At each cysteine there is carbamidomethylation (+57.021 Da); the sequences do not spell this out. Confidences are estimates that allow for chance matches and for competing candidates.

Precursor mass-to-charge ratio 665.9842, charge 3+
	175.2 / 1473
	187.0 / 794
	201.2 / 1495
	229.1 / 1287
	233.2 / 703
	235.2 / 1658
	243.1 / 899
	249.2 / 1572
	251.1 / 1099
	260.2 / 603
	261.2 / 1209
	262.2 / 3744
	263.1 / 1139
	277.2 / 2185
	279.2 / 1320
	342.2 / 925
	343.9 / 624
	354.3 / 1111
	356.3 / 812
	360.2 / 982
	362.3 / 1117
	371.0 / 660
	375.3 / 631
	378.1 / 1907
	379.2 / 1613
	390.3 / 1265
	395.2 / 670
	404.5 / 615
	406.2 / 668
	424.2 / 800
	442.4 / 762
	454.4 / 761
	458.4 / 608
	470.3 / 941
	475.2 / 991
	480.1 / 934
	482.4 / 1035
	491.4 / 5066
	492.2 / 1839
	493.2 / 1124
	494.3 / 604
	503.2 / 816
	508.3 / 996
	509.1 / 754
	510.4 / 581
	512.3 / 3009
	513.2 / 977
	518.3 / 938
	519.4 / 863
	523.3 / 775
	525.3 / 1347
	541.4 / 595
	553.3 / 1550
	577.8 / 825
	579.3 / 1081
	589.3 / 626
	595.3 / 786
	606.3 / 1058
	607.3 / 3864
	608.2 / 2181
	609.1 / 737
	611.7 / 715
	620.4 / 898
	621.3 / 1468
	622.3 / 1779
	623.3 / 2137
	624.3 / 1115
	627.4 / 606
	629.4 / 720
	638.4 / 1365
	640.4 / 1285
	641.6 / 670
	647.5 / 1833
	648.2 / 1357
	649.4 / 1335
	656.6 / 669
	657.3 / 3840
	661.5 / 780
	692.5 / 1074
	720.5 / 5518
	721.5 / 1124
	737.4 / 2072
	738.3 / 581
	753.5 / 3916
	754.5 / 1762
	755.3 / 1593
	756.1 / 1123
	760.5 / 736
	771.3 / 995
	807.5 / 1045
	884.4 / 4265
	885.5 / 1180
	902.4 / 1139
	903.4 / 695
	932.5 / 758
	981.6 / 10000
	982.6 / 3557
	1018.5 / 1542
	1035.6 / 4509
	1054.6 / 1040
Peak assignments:
m/z 175.2: y1
m/z 235.2: a2
m/z 262.2: y2
m/z 375.3: y3
m/z 378.1: b3
m/z 491.4: y8^2
m/z 508.3: b8^2
m/z 512.3: y4
m/z 513.2: y4+i
m/z 525.3: b4
m/z 621.3: y10^2
m/z 640.4: y5
m/z 641.6: y5+i
m/z 753.5: y6
m/z 754.5: y6+i
m/z 884.4: y7
m/z 885.5: y7+i
m/z 902.4: b7
m/z 903.4: b7+i
m/z 981.6: y8
m/z 982.6: y8+i
Likeliest peptide: MMDFETFLPMLQHISK[Formyl] (0.80); alternatively MMDFETFLPMLQHIS[Formyl]K (0.05)
Localization is not certain.

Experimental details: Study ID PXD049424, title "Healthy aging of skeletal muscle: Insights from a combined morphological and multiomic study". Source species: Homo sapiens. The sample: material: skeletal muscle biopsy; clinical group: healthy (no neuromuscular disorder); extract: whole tissue protein lysate, tryptic digest. Cleaved with trypsin. How were the spectra acquired? On Orbitrap Fusion Lumos, using HCD. Fragment tolerance: 0.5 m/z.